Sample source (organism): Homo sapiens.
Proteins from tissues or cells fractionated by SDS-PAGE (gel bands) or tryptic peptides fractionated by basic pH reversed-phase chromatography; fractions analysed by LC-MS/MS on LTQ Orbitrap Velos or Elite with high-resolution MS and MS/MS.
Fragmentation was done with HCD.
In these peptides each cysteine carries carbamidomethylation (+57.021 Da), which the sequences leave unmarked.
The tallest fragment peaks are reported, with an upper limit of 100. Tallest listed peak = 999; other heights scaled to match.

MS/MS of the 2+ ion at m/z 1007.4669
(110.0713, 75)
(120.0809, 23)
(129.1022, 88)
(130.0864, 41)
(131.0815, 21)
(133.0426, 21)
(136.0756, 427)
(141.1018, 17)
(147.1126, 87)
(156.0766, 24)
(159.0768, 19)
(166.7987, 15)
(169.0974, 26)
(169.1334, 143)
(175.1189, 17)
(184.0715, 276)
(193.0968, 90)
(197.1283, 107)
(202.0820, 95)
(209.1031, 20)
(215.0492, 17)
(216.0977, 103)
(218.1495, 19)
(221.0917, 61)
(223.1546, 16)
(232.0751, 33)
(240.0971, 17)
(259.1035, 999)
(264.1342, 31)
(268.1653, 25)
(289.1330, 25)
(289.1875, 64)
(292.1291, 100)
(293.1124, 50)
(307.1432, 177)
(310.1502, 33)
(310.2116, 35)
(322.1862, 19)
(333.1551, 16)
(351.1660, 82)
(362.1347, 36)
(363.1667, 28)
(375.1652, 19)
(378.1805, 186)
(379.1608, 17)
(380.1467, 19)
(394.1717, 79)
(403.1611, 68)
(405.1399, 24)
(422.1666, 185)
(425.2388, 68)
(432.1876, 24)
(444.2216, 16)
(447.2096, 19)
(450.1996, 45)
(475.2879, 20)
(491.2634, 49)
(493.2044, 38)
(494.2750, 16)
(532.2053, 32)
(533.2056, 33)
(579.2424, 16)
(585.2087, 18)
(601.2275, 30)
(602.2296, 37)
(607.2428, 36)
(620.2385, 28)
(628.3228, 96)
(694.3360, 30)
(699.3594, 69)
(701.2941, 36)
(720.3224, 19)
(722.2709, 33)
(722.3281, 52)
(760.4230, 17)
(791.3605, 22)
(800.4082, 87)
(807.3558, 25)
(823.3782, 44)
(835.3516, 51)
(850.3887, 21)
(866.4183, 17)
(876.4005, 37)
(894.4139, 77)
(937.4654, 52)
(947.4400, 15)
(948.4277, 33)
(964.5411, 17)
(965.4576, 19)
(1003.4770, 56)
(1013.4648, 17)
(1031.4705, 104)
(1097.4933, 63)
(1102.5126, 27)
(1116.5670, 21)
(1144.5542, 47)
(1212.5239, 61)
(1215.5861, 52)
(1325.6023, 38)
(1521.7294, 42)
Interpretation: (carb)-SAGYAPVLDCHTAHIACK 99%
Modifications: carbamylation on the N-terminus
Share of listed intensity explained: 69%
Bond coverage: 15 of 17
Protein match: Elongation factor 1-alpha 1 (EEF1A1, P68104)
Location: 354-371
Neutral mass: 2012.919 Da
Residues whose order the peaks leave open: S1-A2, P6-V7
Ions assigned: b3 = 259.1035, Y immonium = 136.0756, b2-H2O = 184.0715, y3 = 378.1805, b4 = 422.1666, y2 = 307.1432, int. PV-CO = 169.1334, int. PV = 197.1283, int. AGY = 292.1291, y5 = 628.3228, b2 = 202.0820, int. GY-CO = 193.0968, y1-H2O = 129.1022, y1 = 147.1126, y7 = 800.4082, a4 = 394.1717, H immonium = 110.0713, y6 = 699.3594, int. PVLD = 425.2388, y9 = 1097.4933, int. GY = 221.0917, y10 = 1212.5239, int. PVLDCH = 722.3281, y8 = 937.4654, y4 = 491.2634, y13 = 1521.7294, y1-NH3 = 130.0864, b5 = 493.2044, y11 = 1325.6023, int. PVL = 310.2116, int. AC = 232.0751, int. HTA = 310.1502, int. AGYA = 363.1667, int. AP = 169.0974, y2-H2O = 289.1330, int. APV = 268.1653, C(cam) immonium = 133.0426, int. AH = 209.1031, int. AHI = 322.1862, int. HTAH = 447.2096, int. AP-CO = 141.1018